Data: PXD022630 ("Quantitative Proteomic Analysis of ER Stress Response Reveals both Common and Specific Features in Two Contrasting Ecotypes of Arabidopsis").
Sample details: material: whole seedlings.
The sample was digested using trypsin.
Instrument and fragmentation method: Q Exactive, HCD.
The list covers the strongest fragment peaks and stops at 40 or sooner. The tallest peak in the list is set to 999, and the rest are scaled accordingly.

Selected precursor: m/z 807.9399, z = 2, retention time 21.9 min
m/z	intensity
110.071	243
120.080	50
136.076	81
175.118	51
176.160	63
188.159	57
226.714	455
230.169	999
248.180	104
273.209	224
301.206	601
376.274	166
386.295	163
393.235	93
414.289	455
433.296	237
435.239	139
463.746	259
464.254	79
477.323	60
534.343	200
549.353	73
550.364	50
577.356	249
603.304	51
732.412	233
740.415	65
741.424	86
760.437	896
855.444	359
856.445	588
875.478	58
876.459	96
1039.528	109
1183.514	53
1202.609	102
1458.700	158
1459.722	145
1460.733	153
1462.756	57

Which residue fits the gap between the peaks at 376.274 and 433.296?
Measured gap 57.022 versus residue mass 57.021: a match to glycine (G).

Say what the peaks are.
y1 376.274, y2 433.296, y3 534.343, y5 760.437, b1 301.206, b2 414.289, b3 577.356, b4 740.415, b5 855.444, a1 273.209, a2 386.295, a3 549.353, imm Y 136.076, intact tag 230.169, a3 13C 550.364

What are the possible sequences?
{"(+229.16)-AIYYDPETGK(+229.16)": "99%"}